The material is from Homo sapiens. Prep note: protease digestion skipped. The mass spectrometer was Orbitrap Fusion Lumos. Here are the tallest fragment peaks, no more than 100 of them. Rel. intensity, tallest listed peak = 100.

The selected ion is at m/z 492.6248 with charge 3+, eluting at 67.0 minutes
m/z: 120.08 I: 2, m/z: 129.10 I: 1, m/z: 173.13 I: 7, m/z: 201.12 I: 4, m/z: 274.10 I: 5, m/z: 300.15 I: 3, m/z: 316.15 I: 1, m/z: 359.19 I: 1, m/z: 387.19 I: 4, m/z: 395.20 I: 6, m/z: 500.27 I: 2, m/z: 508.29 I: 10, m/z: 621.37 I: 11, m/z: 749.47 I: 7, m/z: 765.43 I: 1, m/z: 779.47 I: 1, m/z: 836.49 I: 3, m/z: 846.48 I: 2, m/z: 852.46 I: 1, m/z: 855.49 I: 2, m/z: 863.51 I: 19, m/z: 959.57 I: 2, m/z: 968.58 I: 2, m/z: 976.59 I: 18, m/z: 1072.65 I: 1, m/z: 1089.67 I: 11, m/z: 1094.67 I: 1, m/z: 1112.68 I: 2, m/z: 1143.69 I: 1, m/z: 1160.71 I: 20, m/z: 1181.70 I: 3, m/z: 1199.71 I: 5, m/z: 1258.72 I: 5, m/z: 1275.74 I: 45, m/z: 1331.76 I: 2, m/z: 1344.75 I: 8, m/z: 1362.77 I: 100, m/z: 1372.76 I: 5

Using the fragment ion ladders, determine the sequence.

At charge 3+, a precursor m/z of 492.6248 gives a neutral mass of 1474.853 Da.

Start at 19.018 (water plus a proton) and follow the y series from the C-terminus:
y(n) 395.20: +376.18 = a stretch of undetermined residues
y(n) 508.29: +113.09 = L/I
y(n) 621.37: +113.08 = L/I
y(n) 749.47: +128.10 = K
y(n) 863.51: +114.04 = N
y(n) 976.59: +113.08 = L/I
y(n) 1089.67: +113.08 = L/I
y(n) 1160.71: +71.04 = A
y(n) 1275.74: +115.03 = D
y(n) 1362.77: +87.03 = S
What remains between the final y ion and the whole peptide (MH+)? 113.09 = L/I

b ions: N-terminus first, starting mass one proton (1.007):
b2 201.12: +200.11 = perhaps L/I + S, or T + V (order unknown)
b3 316.15: +115.03 = D
b4 387.19: +71.04 = A
b5 500.27: +113.08 = L/I
b(n) 855.49: +355.22 = a stretch of undetermined residues
b(n) 968.58: +113.09 = L/I

Result: LSDALLNKLL{376.18}, incomplete where a mass is shown. I and L are not distinguished.

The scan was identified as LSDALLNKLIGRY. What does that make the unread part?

376.18 Da is GRY, whose residues add up to 376.186.
The peptide's calculated mass is 1474.851 Da.

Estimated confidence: confident, 99%
Identified fragments:
173.13	a(2)
201.12	b(2)
274.10	internal SDA
300.15	internal DAL
316.15	b(3)
359.19	a(4)
387.19	b(4)
395.20	y(3)
500.27	b(5)
508.29	y(4)
621.37	y(5)
749.47	y(6)
846.48	y(7)-NH3
855.49	b(8)
863.51	y(7)
959.57	y(8)-NH3
968.58	b(9)
976.59	y(8)
1072.65	y(9)-NH3
1089.67	y(9)
1143.69	y(10)-NH3
1160.71	y(10)
1258.72	y(11)-NH3
1275.74	y(11)
1344.75	y(12)-H2O
1362.77	y(12)